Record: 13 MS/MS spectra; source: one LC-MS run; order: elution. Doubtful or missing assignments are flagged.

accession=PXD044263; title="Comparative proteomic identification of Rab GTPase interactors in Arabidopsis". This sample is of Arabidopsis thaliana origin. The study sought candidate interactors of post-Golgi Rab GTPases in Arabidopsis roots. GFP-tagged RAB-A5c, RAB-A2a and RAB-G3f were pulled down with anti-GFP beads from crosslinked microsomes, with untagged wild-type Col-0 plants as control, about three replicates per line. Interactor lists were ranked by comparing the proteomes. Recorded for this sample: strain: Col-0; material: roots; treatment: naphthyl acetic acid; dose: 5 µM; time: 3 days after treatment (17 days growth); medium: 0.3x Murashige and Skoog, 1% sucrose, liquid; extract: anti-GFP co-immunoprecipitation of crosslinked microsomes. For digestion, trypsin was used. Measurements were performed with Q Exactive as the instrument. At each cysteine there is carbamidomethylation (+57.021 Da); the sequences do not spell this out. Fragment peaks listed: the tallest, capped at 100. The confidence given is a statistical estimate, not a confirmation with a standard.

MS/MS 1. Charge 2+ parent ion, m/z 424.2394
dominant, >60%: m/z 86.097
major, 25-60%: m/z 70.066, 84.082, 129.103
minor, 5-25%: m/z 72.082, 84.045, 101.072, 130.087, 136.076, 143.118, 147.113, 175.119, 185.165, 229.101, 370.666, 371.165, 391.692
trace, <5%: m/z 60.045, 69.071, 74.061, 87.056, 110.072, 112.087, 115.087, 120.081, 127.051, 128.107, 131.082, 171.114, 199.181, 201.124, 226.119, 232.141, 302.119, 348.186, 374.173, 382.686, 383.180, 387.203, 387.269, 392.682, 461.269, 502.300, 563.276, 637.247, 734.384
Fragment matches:
m/z 60.045: imm. S
m/z 84.082: imm. K-NH3
m/z 86.097: imm. L/I
m/z 87.056: imm. N
m/z 129.103: y1-H2O
m/z 130.087: y1-NH3
m/z 147.113: y1
m/z 201.124: b2
m/z 348.186: y3
m/z 387.203: b3
m/z 461.269: y4
m/z 734.384: y6
Shortlist:
- ISWLNSK (prob. 90%)
Cleavages seen: 5 of 6

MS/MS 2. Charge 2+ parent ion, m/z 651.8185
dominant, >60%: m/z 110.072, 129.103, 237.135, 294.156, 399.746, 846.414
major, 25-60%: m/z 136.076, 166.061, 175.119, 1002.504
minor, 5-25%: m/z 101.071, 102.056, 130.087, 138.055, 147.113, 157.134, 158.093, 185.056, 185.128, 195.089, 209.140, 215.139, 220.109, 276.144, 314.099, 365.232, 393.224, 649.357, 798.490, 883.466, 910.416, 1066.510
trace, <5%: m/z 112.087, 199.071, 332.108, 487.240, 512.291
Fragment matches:
m/z 110.072: imm. H
m/z 112.087: imm. R-NH3
m/z 158.093: y1-NH3
m/z 175.119: y1
m/z 209.140: a2
m/z 237.135: b2
m/z 276.144: b3-H2O
m/z 294.156: b3
m/z 365.232: a4
m/z 393.224: b4
m/z 846.414: y8-CH4SO
m/z 910.416: y8
m/z 1002.504: y10-CH4SO
m/z 1066.510: y10
Shortlist:
- VHGVPM(ox)STATMR (prob. 75%)
- VHGVPMSTATM(ox)R (prob. 15%)
The doubt is over which residue is modified.

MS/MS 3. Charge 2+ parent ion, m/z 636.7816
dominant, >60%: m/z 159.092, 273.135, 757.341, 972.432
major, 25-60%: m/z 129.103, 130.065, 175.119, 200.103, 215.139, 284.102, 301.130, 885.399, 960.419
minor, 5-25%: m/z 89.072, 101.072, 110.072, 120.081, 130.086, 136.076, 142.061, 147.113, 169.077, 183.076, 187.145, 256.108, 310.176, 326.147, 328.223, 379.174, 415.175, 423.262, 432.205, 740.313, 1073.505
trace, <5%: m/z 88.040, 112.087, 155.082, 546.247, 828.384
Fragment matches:
m/z 112.087: imm. R-NH3
m/z 159.092: imm. W
m/z 175.119: y1
m/z 273.135: a2
m/z 284.102: b2-NH3
m/z 301.130: b2
m/z 326.147: internal-PNN
m/z 379.174: y6^2
m/z 415.175: y3-NH3
m/z 432.205: y3
m/z 546.247: y4
m/z 740.313: y6-NH3
m/z 757.341: y6
m/z 828.384: y7
m/z 885.399: y8
m/z 972.432: y9
Shortlist:
- NWSGAPNNPCR (prob. 99%)
Cleavages seen: 7 of 10

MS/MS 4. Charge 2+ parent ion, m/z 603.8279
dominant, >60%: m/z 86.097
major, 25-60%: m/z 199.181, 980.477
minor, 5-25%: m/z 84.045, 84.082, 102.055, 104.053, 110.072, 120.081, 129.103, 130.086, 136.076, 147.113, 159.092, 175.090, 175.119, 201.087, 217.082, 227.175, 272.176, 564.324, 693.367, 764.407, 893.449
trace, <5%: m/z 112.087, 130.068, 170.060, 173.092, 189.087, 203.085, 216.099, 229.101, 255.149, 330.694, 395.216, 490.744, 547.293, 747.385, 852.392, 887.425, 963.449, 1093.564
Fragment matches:
m/z 84.045: imm. E-H2O
m/z 84.082: imm. K-NH3
m/z 86.097: imm. L/I
m/z 102.055: imm. E
m/z 112.087: imm. R-NH3
m/z 120.081: imm. F
m/z 129.103: y1-H2O
m/z 130.086: y1-NH3
m/z 147.113: y1
m/z 173.092: internal-EA-CO
m/z 189.087: internal-SE-CO
m/z 199.181: a2
m/z 201.087: internal-EA
m/z 217.082: internal-SE
m/z 227.175: b2
m/z 490.744: y8^2
m/z 547.293: y9^2
m/z 564.324: y4
m/z 693.367: y5
m/z 747.385: y6-NH3
m/z 764.407: y6
m/z 893.449: y7
m/z 963.449: y8-NH3
m/z 980.477: y8
m/z 1093.564: y9
Shortlist:
- LLSEAENRFK (prob. 99%)
Cleavages seen: 7 of 9

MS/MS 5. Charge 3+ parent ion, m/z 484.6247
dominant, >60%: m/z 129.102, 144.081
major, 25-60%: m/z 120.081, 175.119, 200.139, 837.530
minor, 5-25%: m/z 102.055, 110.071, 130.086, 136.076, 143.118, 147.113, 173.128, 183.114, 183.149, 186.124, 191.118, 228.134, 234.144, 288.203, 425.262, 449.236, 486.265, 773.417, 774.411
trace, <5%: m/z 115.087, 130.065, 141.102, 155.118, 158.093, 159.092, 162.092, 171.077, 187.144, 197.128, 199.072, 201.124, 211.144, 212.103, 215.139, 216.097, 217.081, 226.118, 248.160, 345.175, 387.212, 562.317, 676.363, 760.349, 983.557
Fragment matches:
m/z 129.102: y1-H2O
m/z 130.086: y1-NH3
m/z 147.113: y1
m/z 200.139: a2
m/z 228.134: b2
m/z 248.160: y2
m/z 345.175: y3-NH3
m/z 387.212: y7^2
m/z 449.236: y4
m/z 562.317: y5
m/z 676.363: y6
m/z 773.417: y7
m/z 983.557: y9
Shortlist:
- NLLKPLPNLSNTK (prob. 99%)
Cleavages seen: 8 of 12

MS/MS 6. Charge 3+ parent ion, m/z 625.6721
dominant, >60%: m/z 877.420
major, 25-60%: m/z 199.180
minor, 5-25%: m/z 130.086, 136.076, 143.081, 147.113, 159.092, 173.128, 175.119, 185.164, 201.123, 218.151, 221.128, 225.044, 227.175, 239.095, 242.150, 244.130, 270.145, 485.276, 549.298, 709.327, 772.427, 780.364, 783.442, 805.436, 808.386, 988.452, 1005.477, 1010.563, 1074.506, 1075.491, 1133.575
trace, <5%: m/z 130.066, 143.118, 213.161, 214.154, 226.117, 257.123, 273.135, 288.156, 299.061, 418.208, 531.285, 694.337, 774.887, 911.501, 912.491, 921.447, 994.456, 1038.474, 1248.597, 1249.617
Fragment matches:
m/z 173.128: internal-LS-CO
m/z 175.119: y1
m/z 185.164: internal-VL-CO
m/z 199.180: a2
m/z 201.123: internal-LS
m/z 213.161: internal-VL
m/z 226.117: internal-QP
m/z 227.175: b2
m/z 244.130: internal-DK
m/z 270.145: internal-STV-H2O
m/z 288.156: internal-STV
m/z 531.285: y5-H2O
m/z 549.298: y5
m/z 709.327: y6
m/z 780.364: y7
m/z 877.420: y8
m/z 988.452: y9-NH3
m/z 1005.477: y9
m/z 1133.575: y10
m/z 1248.597: y11
Shortlist:
- LLSTVLDKQPACSSLSR (prob. 99%)
Cleavages seen: 9 of 16
Another precursor seems to contribute: AANWNDDFVAK/2 at m/z 625.79, with b2 143.081, y1 147.113, y2 218.151, b3 257.123, y6 694.337, y7 808.386, y8 994.456

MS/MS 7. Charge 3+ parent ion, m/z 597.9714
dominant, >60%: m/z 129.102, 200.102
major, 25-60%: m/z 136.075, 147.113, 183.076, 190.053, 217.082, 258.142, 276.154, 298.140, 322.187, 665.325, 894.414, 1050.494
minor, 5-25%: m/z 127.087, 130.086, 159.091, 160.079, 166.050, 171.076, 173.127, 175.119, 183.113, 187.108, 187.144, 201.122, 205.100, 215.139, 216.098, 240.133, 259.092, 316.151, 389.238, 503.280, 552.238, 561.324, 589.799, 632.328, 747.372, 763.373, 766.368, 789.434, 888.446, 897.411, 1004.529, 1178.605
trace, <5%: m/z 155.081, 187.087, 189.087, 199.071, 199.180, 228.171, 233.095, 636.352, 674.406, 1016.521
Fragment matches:
m/z 129.102: y1-H2O
m/z 130.086: y1-NH3
m/z 147.113: y1
m/z 183.076: b2-NH3
m/z 200.102: b2
m/z 258.142: y2-H2O
m/z 276.154: y2
m/z 298.140: internal-VSE-H2O
m/z 316.151: internal-VSE
m/z 389.238: y3
m/z 503.280: y4
m/z 589.799: y10^2
m/z 632.328: y5
m/z 747.372: y13^2
m/z 763.373: y6
m/z 894.414: y7
m/z 1050.494: y9
m/z 1178.605: y10
Shortlist:
- AQVSEVKGVMMENIEK (prob. 99%)
Cleavages seen: 11 of 15

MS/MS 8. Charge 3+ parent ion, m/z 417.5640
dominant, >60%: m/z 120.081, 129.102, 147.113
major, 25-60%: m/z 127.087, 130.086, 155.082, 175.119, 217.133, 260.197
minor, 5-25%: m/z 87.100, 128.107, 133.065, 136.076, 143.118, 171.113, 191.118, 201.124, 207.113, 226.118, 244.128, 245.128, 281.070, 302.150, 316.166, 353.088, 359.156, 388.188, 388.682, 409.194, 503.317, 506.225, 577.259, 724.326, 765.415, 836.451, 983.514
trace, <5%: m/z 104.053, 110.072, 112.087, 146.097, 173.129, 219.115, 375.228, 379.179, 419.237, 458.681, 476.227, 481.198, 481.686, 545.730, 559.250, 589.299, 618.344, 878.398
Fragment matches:
m/z 120.081: imm. F
m/z 129.102: y1-H2O
m/z 130.086: y1-NH3
m/z 143.118: a2
m/z 147.113: y1
m/z 171.113: b2
m/z 260.197: y2
m/z 302.150: internal-GPF
m/z 316.166: internal-PFA
m/z 359.156: internal-DKD
m/z 375.228: y3
m/z 503.317: y4
m/z 506.225: internal-FDKD
m/z 618.344: y5
m/z 765.415: y6
m/z 836.451: y7
m/z 983.514: y8
Shortlist:
- LGPFAFDKDIK (prob. 99%)
Cleavages seen: 9 of 10

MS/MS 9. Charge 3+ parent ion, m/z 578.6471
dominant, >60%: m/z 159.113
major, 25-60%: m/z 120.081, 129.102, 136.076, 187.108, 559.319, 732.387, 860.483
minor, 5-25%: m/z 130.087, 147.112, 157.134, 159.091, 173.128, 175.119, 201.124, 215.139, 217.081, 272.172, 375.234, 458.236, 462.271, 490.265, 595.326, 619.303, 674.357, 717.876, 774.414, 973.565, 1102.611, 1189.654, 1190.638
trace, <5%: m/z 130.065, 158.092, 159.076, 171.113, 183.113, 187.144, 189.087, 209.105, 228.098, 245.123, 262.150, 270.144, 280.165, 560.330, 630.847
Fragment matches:
m/z 158.092: y1-NH3
m/z 159.076: internal-SA
m/z 159.113: a2
m/z 173.128: internal-LS-CO
m/z 175.119: y1
m/z 183.113: internal-LS-H2O
m/z 187.108: b2
m/z 189.087: internal-SE-CO
m/z 201.124: internal-LS
m/z 217.081: internal-SE
m/z 245.123: y2-NH3
m/z 262.150: y2
m/z 375.234: y3
m/z 490.265: y4
m/z 595.326: y10^2
m/z 619.303: y5
m/z 630.847: y11^2
m/z 674.357: y12^2
m/z 717.876: y13^2
m/z 732.387: y6
m/z 774.414: y14^2
m/z 860.483: y7
m/z 973.565: y8
m/z 1102.611: y9
m/z 1189.654: y10
Shortlist:
- SVLSSASELKLEDISR (prob. 99%)
Cleavages seen: 14 of 15

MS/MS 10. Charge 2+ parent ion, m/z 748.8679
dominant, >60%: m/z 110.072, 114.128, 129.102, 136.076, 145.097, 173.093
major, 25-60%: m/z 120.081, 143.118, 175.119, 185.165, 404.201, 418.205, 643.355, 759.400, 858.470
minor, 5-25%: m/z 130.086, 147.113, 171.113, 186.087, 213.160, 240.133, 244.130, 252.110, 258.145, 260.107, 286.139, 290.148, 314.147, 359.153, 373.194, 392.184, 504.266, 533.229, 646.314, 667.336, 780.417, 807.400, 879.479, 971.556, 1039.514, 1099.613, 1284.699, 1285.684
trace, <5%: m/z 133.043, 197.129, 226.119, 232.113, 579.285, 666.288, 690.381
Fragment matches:
m/z 129.102: y1-H2O
m/z 130.086: y1-NH3
m/z 133.043: imm. C(cam)
m/z 136.076: imm. Y
m/z 145.097: a2
m/z 147.113: y1
m/z 173.093: b2
m/z 226.119: b3-H2O
m/z 244.130: b3
m/z 258.145: y2-H2O
m/z 286.139: internal-ADV
m/z 359.153: b4
m/z 373.194: internal-CVL
m/z 392.184: internal-LYD
m/z 504.266: y4
m/z 667.336: y5
m/z 780.417: y6
m/z 879.479: y7
m/z 1039.514: y8
Shortlist:
- TAADVCVLYDIEK (prob. 50%)
- TAADVCVLYDLEK (prob. 50%)
These differ only by I and L, which have the same mass.
Another precursor seems to contribute: LVGQQLVLLDGGER/2 at m/z 748.93, with y1 175.119, b2 213.160, y4 418.205, y5 533.229, y6 646.314, y7 759.400, y8 858.470, y9 971.556, y10 1099.613, y12 1284.699

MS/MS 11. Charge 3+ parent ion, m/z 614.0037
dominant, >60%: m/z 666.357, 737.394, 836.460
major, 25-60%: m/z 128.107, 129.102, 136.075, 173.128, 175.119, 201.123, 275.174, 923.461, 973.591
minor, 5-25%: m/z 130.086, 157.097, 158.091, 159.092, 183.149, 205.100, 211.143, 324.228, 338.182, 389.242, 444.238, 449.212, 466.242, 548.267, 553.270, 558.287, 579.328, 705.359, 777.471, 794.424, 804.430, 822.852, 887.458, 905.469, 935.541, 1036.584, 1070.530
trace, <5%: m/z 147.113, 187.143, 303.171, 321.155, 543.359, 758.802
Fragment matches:
m/z 136.075: imm. Y
m/z 158.091: y1-NH3
m/z 173.128: internal-VT-CO
m/z 175.119: y1
m/z 201.123: internal-VT
m/z 321.155: y2-NH3
m/z 338.182: y2
m/z 444.238: b8-H2O^2
m/z 449.212: y3-NH3
m/z 466.242: y3
m/z 558.287: b5
m/z 579.328: y4
m/z 666.357: y5
m/z 705.359: b6
m/z 737.394: y6
m/z 804.430: b7
m/z 836.460: y7
m/z 887.458: b8-H2O
m/z 905.469: b8
m/z 935.541: y8
m/z 1036.584: y9
Shortlist:
- TKDNVFVTVVASIQYR (prob. 99%)
Cleavages seen: 11 of 15

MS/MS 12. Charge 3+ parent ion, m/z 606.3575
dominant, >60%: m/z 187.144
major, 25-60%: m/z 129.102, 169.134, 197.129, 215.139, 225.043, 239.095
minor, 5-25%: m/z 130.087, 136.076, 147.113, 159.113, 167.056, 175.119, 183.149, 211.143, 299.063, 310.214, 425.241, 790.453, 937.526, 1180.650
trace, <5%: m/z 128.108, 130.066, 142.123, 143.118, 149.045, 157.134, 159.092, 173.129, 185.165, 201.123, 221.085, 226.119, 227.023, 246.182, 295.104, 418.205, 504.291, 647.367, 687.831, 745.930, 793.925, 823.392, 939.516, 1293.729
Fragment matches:
m/z 129.102: y1-H2O
m/z 130.087: y1-NH3
m/z 147.113: y1
m/z 183.149: internal-LP-CO
m/z 187.144: a2
m/z 197.129: b2-H2O
m/z 211.143: internal-LP
m/z 215.139: b2
m/z 246.182: y2
m/z 310.214: b3-H2O
m/z 425.241: internal-PVID
m/z 647.367: y12^2
m/z 790.453: y8
m/z 937.526: y9
m/z 1180.650: y11
m/z 1293.729: y12
Shortlist:
- TILPVIDKFGAAMTLVK (prob. 90%)
Cleavages seen: 7 of 16; Protein match: Glycolipid transfer protein 1 (GLTP1, O22797); Location: 34-50

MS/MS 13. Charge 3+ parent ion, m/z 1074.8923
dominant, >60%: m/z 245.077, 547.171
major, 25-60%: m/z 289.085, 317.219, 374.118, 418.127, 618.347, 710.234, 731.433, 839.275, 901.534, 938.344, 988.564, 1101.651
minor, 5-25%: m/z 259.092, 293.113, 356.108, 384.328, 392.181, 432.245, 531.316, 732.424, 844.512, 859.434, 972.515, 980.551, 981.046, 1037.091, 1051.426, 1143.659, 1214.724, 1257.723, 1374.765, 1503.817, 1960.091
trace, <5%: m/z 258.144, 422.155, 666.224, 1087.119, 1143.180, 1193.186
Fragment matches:
m/z 245.077: internal-DE
m/z 258.144: internal-KE
m/z 259.092: internal-EE
m/z 289.085: b2
m/z 293.113: internal-EY
m/z 317.219: y3
m/z 356.108: internal-DEE-H2O
m/z 374.118: internal-DEE
m/z 392.181: internal-YEV
m/z 418.127: b3
m/z 422.155: internal-EEY
m/z 432.245: y4
m/z 531.316: y5
m/z 547.171: b4
m/z 618.347: y6
m/z 710.234: b5
m/z 731.433: y7
m/z 839.275: b6
m/z 844.512: y8
m/z 901.534: y9
m/z 938.344: b7
m/z 980.551: y19^2
m/z 981.046: y19^2 isotope
m/z 988.564: y10
m/z 1037.091: y20^2
m/z 1051.426: b8
m/z 1101.651: y11
m/z 1214.724: y12
m/z 1374.765: y13
m/z 1503.817: y14
m/z 1960.091: y19
Shortlist:
- (ac)-MDEEYEVIVLGTGLKECILSGLLSVDGLK (prob. 99%)
Cleavages seen: 21 of 28